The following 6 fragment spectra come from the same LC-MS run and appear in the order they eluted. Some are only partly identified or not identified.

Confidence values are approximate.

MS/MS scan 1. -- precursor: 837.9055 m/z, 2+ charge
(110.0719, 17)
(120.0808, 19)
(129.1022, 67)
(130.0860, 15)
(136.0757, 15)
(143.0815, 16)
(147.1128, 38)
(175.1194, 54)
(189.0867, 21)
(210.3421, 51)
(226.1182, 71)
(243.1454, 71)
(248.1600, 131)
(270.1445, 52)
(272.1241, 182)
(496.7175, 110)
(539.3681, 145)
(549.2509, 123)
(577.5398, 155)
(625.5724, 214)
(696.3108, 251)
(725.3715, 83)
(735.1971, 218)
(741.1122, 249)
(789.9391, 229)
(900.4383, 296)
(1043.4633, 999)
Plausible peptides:
  TSTVNKAEFFADDTK with an M+1 precursor (0.90)
Theoretical neutral mass: 1672.7944 Da
Annotation:
(110.0719, 17) unassigned
(120.0808, 19) immonium F
(129.1022, 67) y1-H2O
(130.0860, 15) y1-NH3
(136.0757, 15) unassigned
(143.0815, 16) unassigned
(147.1128, 38) y1
(175.1194, 54) unassigned
(189.0867, 21) b2
(210.3421, 51) unassigned
(226.1182, 71) unassigned
(243.1454, 71) int. NK
(248.1600, 131) y2
(270.1445, 52) unassigned
(272.1241, 182) b3-H2O
(496.7175, 110) unassigned
(539.3681, 145) unassigned
(549.2509, 123) y5
(577.5398, 155) unassigned
(625.5724, 214) unassigned
(696.3108, 251) unassigned
(725.3715, 83) unassigned
(735.1971, 218) unassigned
(741.1122, 249) unassigned
(789.9391, 229) unassigned
(900.4383, 296) unassigned
(1043.4633, 999) y9

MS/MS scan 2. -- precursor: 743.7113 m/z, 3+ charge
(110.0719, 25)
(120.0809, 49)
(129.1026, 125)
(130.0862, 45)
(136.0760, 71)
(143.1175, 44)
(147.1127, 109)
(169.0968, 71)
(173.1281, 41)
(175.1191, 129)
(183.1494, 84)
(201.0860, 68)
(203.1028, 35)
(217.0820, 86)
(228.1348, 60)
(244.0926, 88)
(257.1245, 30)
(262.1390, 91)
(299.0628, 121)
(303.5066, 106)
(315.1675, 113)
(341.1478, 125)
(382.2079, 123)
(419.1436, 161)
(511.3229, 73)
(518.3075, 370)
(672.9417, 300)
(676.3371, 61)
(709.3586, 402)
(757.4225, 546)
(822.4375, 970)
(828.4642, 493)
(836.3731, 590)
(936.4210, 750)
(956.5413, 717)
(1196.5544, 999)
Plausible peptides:
  LNTAHTALPLM[Oxidation]LTSSAEQEGK with an M+1 precursor (0.90)
Theoretical neutral mass: 2227.1154 Da
Protein's organism: Chlamydomonas reinhardtii
Annotation:
(110.0719, 25) immonium H
(120.0809, 49) unassigned
(129.1026, 125) y1-H2O
(130.0862, 45) y1-NH3
(136.0760, 71) unassigned
(143.1175, 44) unassigned
(147.1127, 109) y1
(169.0968, 71) unassigned
(173.1281, 41) unassigned
(175.1191, 129) unassigned
(183.1494, 84) unassigned
(201.0860, 68) int. AE
(203.1028, 35) unassigned
(217.0820, 86) unassigned
(228.1348, 60) b2
(244.0926, 88) unassigned
(257.1245, 30) unassigned
(262.1390, 91) unassigned
(299.0628, 121) unassigned
(303.5066, 106) unassigned
(315.1675, 113) y3-H2O
(341.1478, 125) unassigned
(382.2079, 123) b4-H2O
(419.1436, 161) unassigned
(511.3229, 73) unassigned
(518.3075, 370) unassigned
(672.9417, 300) unassigned
(676.3371, 61) unassigned
(709.3586, 402) b7
(757.4225, 546) unassigned
(822.4375, 970) b8
(828.4642, 493) unassigned
(836.3731, 590) unassigned
(936.4210, 750) y9
(956.5413, 717) unassigned
(1196.5544, 999) y11

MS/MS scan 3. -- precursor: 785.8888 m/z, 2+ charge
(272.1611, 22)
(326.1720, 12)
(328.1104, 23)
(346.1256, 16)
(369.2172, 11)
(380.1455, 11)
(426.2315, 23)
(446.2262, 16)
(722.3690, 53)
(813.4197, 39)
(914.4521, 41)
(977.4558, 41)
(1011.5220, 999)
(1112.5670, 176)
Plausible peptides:
  ESELTPTGSNLLD[Dehydrated]GR (0.30)
  ESELTPTGS[Dehydrated]NLLDGR (0.10)
  something else (0.60)
Annotation (first sequence):
(272.1611, 22) unassigned
(326.1720, 12) unassigned
(328.1104, 23) b3-H2O
(346.1256, 16) b3
(369.2172, 11) unassigned
(380.1455, 11) unassigned
(426.2315, 23) unassigned
(446.2262, 16) unassigned
(722.3690, 53) unassigned
(813.4197, 39) y8
(914.4521, 41) unassigned
(977.4558, 41) unassigned
(1011.5220, 999) y10
(1112.5670, 176) y11

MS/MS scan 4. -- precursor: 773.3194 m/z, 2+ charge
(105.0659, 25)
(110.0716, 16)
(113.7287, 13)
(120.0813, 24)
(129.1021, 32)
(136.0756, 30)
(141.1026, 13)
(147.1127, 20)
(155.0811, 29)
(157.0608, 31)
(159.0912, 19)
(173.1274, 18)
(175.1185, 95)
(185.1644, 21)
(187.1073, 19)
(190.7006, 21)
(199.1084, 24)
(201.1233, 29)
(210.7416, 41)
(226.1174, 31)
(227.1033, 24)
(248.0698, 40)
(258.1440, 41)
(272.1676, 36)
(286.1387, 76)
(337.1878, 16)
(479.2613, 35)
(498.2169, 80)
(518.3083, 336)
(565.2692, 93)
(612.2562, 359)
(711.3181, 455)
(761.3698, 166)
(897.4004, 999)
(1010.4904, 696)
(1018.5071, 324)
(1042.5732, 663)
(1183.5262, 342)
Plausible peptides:
  SC[Carbamidomethyl]DGDLWVNC[Carbamidomethyl]YR with an M+1 precursor (0.99)
Theoretical neutral mass: 1543.6184 Da
Protein's organism: Chlamydomonas reinhardtii
Annotation:
(105.0659, 25) unassigned
(110.0716, 16) unassigned
(113.7287, 13) unassigned
(120.0813, 24) unassigned
(129.1021, 32) unassigned
(136.0756, 30) immonium Y
(141.1026, 13) unassigned
(147.1127, 20) unassigned
(155.0811, 29) unassigned
(157.0608, 31) unassigned
(159.0912, 19) immonium W
(173.1274, 18) unassigned
(175.1185, 95) y1
(185.1644, 21) unassigned
(187.1073, 19) unassigned
(190.7006, 21) unassigned
(199.1084, 24) unassigned
(201.1233, 29) unassigned
(210.7416, 41) unassigned
(226.1174, 31) unassigned
(227.1033, 24) unassigned
(248.0698, 40) b2
(258.1440, 41) unassigned
(272.1676, 36) unassigned
(286.1387, 76) int. GDL
(337.1878, 16) unassigned
(479.2613, 35) unassigned
(498.2169, 80) y3
(518.3083, 336) unassigned
(565.2692, 93) unassigned
(612.2562, 359) y4
(711.3181, 455) y5
(761.3698, 166) unassigned
(897.4004, 999) y6
(1010.4904, 696) y7
(1018.5071, 324) unassigned
(1042.5732, 663) unassigned
(1183.5262, 342) unassigned

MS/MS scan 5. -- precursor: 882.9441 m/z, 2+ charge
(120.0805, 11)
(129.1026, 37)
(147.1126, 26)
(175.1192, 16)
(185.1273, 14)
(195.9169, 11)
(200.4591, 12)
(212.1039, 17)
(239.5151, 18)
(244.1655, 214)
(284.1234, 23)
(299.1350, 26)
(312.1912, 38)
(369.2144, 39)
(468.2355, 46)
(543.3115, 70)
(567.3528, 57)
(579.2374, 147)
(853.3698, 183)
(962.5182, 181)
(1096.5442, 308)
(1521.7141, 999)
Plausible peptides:
  [Formyl]-GLLGGDKPTGTFSFDPK (0.35)
  something else (0.65)
Annotation:
(120.0805, 11) immonium F
(129.1026, 37) y1-H2O
(147.1126, 26) y1
(175.1192, 16) unassigned
(185.1273, 14) unassigned
(195.9169, 11) unassigned
(200.4591, 12) unassigned
(212.1039, 17) unassigned
(239.5151, 18) unassigned
(244.1655, 214) y2
(284.1234, 23) unassigned
(299.1350, 26) unassigned
(312.1912, 38) b3
(369.2144, 39) b4
(468.2355, 46) unassigned
(543.3115, 70) unassigned
(567.3528, 57) unassigned
(579.2374, 147) unassigned
(853.3698, 183) unassigned
(962.5182, 181) unassigned
(1096.5442, 308) y10
(1521.7141, 999) b15

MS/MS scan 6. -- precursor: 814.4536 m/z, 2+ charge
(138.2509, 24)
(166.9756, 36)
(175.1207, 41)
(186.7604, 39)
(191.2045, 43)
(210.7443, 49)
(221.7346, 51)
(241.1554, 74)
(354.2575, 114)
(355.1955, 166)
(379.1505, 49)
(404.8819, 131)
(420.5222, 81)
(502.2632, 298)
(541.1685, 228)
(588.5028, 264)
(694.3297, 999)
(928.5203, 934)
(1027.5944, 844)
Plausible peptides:
  [Formyl]-VLNFVVPDSLLVER (0.40)
  something else (0.60)
Annotation:
(138.2509, 24) unassigned
(166.9756, 36) unassigned
(175.1207, 41) y1
(186.7604, 39) unassigned
(191.2045, 43) unassigned
(210.7443, 49) unassigned
(221.7346, 51) unassigned
(241.1554, 74) b2
(354.2575, 114) unassigned
(355.1955, 166) b3
(379.1505, 49) unassigned
(404.8819, 131) unassigned
(420.5222, 81) unassigned
(502.2632, 298) b4
(541.1685, 228) unassigned
(588.5028, 264) unassigned
(694.3297, 999) unassigned
(928.5203, 934) y8
(1027.5944, 844) y9

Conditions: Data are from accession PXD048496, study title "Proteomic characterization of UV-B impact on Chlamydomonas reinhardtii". The biological material was derived from Chlamydomonas reinhardtii. The study examines how UV-B exposure changes the proteome of the green alga Chlamydomonas reinhardtii, with attention to photoprotection and light-harvesting complex proteins. Cells were exposed to UV-B or kept under a UV-B-blocking filter, both under dim white light, for 16 h, in three biological replicates each. Sample conditions: material: cells, membrane-enriched pellet; treatment: control (UV-B blocked); time: 16 h; medium: High Salt Medium. Protease used: trypsin. The instrument used was Q Exactive HF.